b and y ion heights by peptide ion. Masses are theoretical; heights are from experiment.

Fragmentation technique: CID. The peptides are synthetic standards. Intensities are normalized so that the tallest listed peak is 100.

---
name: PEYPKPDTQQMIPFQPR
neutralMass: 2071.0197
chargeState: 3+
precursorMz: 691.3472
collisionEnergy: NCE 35
masses: [227.103, 272.172, 322.679, 379.221, 390.166, 400.230, 487.219, 508.771, 528.753, 547.299, 592.783, 615.314, 623.324, 644.352, 658.303, 680.838, 714.845, 729.364, 757.436, 827.393, 841.938, 888.476, 900.935, 923.469, 928.441, 987.991, 1016.535, 1056.500, 1184.558, 1315.599, 1428.683]
heights: [6, 3, 9, 3, 15, 3, 1, 2, 3, 3, 20, 8, 1, 100, 32, 2, 40, 3, 14, 2, 13, 8, 2, 17, 3, 3, 3, 3, 1, 2, 3]
assignment: ["b2+", "y2+", "y5++", "y6++", "b3+", "y3+", "b4+", "y8++", "b9++", "y4+", "b10++", "b5+", "y10++", "y5+", "b11++", "y11++", "b12++", "y12++", "y6+", "b7+", "y14++", "y7+", "b15++", "y15++", "b8+", "y16++", "y8+", "b9+", "b10+", "b11+", "b12+"]

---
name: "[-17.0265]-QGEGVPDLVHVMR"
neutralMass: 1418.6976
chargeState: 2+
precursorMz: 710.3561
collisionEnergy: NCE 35
masses: [298.103, 306.159, 355.125, 377.723, 405.228, 454.193, 483.763, 533.297, 542.287, 561.808, 641.355, 666.273, 754.439, 779.357, 869.466, 966.519, 1015.484, 1114.553, 1245.593]
heights: [1, 3, 24, 1, 4, 10, 34, 2, 21, 6, 8, 2, 7, 1, 3, 100, 4, 4, 2]
assignment: ["b3+", "y2+", "b4+", "y6++", "y3+", "b5+", "y8++", "y9++", "y4+", "y10++", "y5+", "b7+", "y6+", "b8+", "y7+", "y8+", "b10+", "b11+", "b12+"]

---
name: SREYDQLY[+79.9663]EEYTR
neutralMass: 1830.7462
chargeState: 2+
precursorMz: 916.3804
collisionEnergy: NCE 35
masses: [276.167, 373.183, 439.230, 536.246, 568.273, 651.273, 697.315, 730.292, 779.332, 829.325, 872.864, 892.416, 940.345, 1053.429, 1135.446, 1181.487, 1264.488, 1296.514, 1393.531, 1459.578, 1556.594, 1588.620, 1657.642]
heights: [1, 5, 10, 8, 13, 100, 8, 2, 8, 3, 5, 10, 10, 10, 7, 3, 9, 13, 11, 8, 4, 2, 1]
assignment: ["y2+", "b3+", "y3+", "b4+", "y4+", "b5+", "y5+", "y10++", "b6+", "b12++", "y12++", "b7+", "y6+", "y7+", "b8+", "y8+", "b9+", "y9+", "b10+", "y10+", "b11+", "y11+", "b12+"]

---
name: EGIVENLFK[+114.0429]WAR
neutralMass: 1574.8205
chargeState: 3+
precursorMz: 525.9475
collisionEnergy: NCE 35
masses: [175.119, 216.621, 246.156, 300.155, 337.690, 411.224, 432.235, 467.767, 572.803, 589.309, 638.844, 674.373, 695.385, 821.442]
heights: [2, 2, 7, 1, 58, 35, 44, 10, 1, 100, 32, 4, 4, 6]
assignment: ["y1+", "y3++", "y2+", "b3+", "y4++", "y5++", "y3+", "y6++", "b9++", "y8++", "y9++", "y4+", "y10++", "y5+"]

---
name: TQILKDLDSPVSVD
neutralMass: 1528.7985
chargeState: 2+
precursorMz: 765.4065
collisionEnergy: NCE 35
masses: [230.114, 233.113, 320.145, 343.198, 456.282, 516.266, 556.303, 584.377, 603.298, 605.838, 649.354, 650.853, 698.888, 699.404, 718.325, 812.488, 831.409, 927.515, 946.436, 1014.547, 1074.531, 1187.615, 1210.668, 1297.700, 1300.699]
heights: [9, 2, 12, 18, 16, 75, 7, 12, 50, 14, 46, 4, 30, 30, 14, 32, 5, 71, 12, 100, 18, 18, 70, 14, 23]
assignment: ["b2+", "y2+", "y3+", "b3+", "b4+", "y5+", "b10++", "b5+", "y6+", "b11++", "b12++", "y12++", "b13++", "b6+", "y7+", "b7+", "y8+", "b8+", "y9+", "b9+", "y10+", "y11+", "b11+", "b12+", "y12+"]

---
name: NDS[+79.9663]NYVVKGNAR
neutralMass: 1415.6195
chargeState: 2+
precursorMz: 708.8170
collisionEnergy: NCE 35
masses: [230.077, 246.156, 360.199, 372.230, 397.076, 417.220, 453.761, 511.118, 545.315, 594.282, 621.761, 644.384, 651.796, 674.182, 743.452, 906.516, 1020.559, 1242.515]
heights: [1, 3, 2, 2, 4, 22, 5, 34, 67, 43, 3, 20, 100, 8, 10, 5, 13, 1]
assignment: ["b2+", "y2+", "y3+", "y7++", "b3+", "y4+", "y8++", "b4+", "y5+", "y10++", "b11++", "y6+", "y11++", "b5+", "y7+", "y8+", "y9+", "b11+"]